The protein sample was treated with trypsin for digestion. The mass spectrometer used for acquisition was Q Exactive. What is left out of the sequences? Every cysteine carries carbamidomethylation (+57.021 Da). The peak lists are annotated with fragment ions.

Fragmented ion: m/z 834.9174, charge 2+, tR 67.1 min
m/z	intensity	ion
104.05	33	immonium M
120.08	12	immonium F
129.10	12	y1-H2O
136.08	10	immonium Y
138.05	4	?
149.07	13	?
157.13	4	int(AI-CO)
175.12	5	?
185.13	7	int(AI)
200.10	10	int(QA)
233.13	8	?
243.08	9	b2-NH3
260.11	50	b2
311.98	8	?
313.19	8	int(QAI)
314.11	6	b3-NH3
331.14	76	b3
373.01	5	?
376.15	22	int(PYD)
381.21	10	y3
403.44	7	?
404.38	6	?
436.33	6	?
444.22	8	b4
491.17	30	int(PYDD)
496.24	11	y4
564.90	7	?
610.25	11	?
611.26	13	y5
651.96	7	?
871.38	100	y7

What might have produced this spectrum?
MQAIIAGIPYDDFSK - near certain, 99%

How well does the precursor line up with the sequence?
Theory gives m/z 834.9187; the error is then -1.6 ppm.